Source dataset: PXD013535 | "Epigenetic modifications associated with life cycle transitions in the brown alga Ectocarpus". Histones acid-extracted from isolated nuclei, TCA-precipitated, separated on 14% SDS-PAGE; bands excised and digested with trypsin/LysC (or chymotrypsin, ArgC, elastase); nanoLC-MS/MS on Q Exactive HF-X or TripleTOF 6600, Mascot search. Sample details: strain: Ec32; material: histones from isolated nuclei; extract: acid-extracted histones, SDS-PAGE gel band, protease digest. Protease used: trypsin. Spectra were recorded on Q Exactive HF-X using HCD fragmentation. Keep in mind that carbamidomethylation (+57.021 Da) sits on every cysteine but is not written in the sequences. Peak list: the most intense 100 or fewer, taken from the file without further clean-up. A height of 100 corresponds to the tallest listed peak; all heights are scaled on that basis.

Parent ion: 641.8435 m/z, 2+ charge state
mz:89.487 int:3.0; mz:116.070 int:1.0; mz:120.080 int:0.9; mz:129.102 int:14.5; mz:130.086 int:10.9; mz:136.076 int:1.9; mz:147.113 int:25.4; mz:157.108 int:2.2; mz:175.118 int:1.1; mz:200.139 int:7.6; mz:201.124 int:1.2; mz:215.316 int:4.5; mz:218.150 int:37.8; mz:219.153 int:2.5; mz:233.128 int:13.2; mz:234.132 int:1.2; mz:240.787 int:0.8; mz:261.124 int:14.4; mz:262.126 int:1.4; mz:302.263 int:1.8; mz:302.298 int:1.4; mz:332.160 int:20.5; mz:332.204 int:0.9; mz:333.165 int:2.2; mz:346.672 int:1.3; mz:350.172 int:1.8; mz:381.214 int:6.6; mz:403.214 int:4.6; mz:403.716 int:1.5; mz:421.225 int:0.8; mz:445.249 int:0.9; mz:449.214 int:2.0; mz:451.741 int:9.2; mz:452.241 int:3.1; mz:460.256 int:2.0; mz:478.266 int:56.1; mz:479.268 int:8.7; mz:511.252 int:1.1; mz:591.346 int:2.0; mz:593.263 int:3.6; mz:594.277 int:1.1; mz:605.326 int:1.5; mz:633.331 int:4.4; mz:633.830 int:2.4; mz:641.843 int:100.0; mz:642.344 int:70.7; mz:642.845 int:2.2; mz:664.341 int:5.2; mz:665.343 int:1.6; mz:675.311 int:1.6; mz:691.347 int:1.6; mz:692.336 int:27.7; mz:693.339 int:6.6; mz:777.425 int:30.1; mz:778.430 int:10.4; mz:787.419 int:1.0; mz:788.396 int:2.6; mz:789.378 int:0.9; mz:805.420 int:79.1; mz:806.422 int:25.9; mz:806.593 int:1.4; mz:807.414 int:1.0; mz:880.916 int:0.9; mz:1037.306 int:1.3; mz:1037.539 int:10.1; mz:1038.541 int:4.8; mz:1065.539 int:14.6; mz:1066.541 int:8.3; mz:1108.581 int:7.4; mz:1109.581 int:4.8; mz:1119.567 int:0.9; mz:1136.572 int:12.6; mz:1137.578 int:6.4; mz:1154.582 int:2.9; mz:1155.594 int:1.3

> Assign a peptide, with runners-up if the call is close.
RYESGVIPYAK
Assignment confidence: secure
Not ruled out: nothing close

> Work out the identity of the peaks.
ion	m/z
y1 +K	147.113
y2 +A	218.150
y3 +Y	381.214
y4 +P	478.266
y5 +I	591.346
b3 +RYE	449.214
b5 +SG	593.263
b6 +V	692.336
b6^2	346.672
b7 +I	805.420
b7^2	403.214
b8^2 +P	451.741
b9 +Y	1065.539
b10 +A	1136.572
y1-H2O	129.102
y1-NH3	130.086
y2-H2O	200.139
y2-NH3	201.124
y4-H2O	460.256
b6-NH3	675.311
b7-NH3	788.396
a6	664.341
a7	777.425
a9	1037.539
a10	1108.581
precursor-NH3^2	633.331
precursor^2	641.843
internal-PY-CO	233.128
internal-PY	261.124
internal-PYA	332.160
imm. Y	136.076
y2 iso1	219.153
internal-PY-CO iso1	234.132
internal-PY iso1	262.126
internal-PYA iso1	333.165
b7^2 iso1	403.716
b8^2 iso1	452.241
y4 iso1	479.268
precursor-NH3^2 iso1	633.830
precursor^2 iso1	642.344
precursor^2 iso2	642.845
a6 iso1	665.343
b6 iso1	693.339
a7 iso1	778.430
b7 iso1	806.422
a9 iso1	1038.541
b9 iso1	1066.541
a10 iso1	1109.581
b10 iso1	1137.578